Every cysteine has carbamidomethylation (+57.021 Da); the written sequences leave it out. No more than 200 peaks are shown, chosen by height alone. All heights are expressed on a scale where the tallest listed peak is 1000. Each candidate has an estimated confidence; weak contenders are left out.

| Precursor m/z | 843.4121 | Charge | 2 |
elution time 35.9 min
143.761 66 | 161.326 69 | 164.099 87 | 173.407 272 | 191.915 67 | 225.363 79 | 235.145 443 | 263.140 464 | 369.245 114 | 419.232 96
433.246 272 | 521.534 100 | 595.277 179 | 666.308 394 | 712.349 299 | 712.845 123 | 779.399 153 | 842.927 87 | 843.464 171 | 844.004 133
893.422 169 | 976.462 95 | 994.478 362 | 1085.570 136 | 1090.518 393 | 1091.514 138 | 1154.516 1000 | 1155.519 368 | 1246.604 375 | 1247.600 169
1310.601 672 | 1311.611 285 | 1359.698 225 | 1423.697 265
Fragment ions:
595.277 y4
666.308 y5 +A
779.399 y6 +I
893.422 y7 +N
994.478 y8 +T
1154.516 y9 +C
1310.601 y11 +GV
1423.697 y12 +I
712.349 y12^2
263.140 b2 +YV
433.246 b4 +IG
976.462 y8-H2O
1090.518 y9-CH4SO
1246.604 y11-CH4SO
1359.698 y12-CH4SO
235.145 a2
712.845 y12^2+i
1091.514 y9-CH4SO+i
1155.519 y9+i
1247.600 y11-CH4SO+i
1311.611 y11+i
Rank 1: YVIGVCTNIACM[+15.9949]LR (very high, 99%)
Modifications: oxidation on M12 | Calculated mass: 1684.8099 Da | Bonds covered: 9 of 13 | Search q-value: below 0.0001 | Observed mass: 1684.810 Da | Order taken from the database: Y1-V2, C11-R14

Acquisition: The sample was obtained from Ferrimicrobium acidiphilum DSM 19497. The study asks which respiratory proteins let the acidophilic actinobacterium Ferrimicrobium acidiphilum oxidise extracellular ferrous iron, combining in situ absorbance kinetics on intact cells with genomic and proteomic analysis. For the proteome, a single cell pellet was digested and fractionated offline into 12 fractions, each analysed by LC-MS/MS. Recorded for this sample: strain: DSM 19497; material: cells. Proteolysis: trypsin. Fragmentation by HCD; spectra measured on Orbitrap Fusion.